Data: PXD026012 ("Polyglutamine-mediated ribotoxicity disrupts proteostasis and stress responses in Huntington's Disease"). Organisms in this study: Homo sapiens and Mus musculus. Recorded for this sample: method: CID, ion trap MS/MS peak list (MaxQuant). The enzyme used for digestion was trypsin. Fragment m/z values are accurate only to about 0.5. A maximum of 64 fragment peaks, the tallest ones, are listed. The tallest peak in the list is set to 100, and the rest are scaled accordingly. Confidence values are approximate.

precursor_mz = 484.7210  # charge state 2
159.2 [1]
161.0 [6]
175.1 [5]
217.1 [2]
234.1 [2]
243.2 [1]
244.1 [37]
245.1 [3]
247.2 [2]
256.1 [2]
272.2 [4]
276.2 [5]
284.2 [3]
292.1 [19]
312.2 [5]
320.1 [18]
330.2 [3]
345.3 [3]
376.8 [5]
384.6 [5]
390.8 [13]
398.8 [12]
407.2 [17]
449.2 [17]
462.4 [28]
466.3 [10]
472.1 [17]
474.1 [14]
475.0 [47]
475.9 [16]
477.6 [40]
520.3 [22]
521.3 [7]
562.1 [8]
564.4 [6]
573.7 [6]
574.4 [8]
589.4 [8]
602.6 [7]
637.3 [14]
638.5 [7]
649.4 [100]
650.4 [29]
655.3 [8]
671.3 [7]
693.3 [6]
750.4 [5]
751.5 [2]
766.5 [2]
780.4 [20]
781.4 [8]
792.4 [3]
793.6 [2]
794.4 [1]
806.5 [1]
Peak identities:
ion	m/z
y_1 +R	175.1
y_2 +T	276.2
y_3 +M	407.2
y_4 +I	520.3
y_5 +E	649.4
y_6 +M	780.4
y_6^2	390.8
b_2 +[+57.0215]-MM	320.1
b_3 +E	449.2
b_4 +I	562.1
b_5 +M	693.3
b_6 +T	794.4
a_1	161.0
a_2	292.1
y_4 isotope	521.3
y_5 isotope	650.4
y_6 isotope	781.4
Best candidate: [+57.0215]-MMEIMTR - likely, 70%; else M[+57.0215]MEIMTR - unlikely, 20%